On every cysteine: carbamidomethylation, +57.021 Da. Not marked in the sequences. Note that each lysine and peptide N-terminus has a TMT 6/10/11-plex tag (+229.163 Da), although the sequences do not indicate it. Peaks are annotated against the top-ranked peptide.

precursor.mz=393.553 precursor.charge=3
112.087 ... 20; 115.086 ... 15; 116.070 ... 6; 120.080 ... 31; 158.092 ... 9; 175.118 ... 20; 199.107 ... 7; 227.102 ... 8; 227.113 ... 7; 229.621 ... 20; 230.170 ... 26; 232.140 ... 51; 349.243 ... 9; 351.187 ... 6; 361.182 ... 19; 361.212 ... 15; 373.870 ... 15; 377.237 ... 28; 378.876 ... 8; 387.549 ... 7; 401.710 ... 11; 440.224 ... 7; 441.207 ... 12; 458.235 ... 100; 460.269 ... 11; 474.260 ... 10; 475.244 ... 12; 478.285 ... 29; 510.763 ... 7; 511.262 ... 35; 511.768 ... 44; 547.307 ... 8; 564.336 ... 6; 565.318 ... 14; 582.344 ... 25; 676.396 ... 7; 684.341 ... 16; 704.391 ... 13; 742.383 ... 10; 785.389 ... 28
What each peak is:
175.118	y1 +R
232.140	y2 +G
361.182	y3 +E
458.235	y4 +P
229.621	y4²⁺
351.187	y6²⁺ +SR
401.710	y7²⁺ +T
377.237	b1 +F
478.285	b2 +T
565.318	b3 +S
361.212	b4²⁺ +R
474.260	b6²⁺ +PE
158.092	y1-NH3
440.224	y4-H2O
441.207	y4-NH3
684.341	y6-NH3
785.389	y7-NH3
547.307	b3-H2O
704.391	b4-NH3
349.243	a1
387.549	precursor-H2O³⁺
199.107	internal PE-CO
227.102	internal PE
112.087	R-NH3 immonium
120.080	F immonium
230.170	tag ion
Putative peptide: FTSRPEGR (almost certain)
Theoretical neutral mass: 1177.6407 Da
Share of listed intensity explained: 72%
Bond coverage: 7 of 7
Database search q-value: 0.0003
Source protein: Squalene monooxygenase (CTHT_0032780, G0S5A1)
Observed mass: 1177.637 Da

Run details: The origin of the sample is Thermochaetoides thermophila. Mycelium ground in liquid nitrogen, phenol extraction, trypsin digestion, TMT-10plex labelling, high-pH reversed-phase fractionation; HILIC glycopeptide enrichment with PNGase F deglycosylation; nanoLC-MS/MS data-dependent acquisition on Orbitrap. Experimental condition: strain: CGMCC 3.17990; material: mycelium; medium: CCM medium; time: 3 days growth; temperature: 30, 50 and 55 °C mixed in one TMT set; fraction: 18. The digestion used trypsin. Setup: Q Exactive Plus, HCD.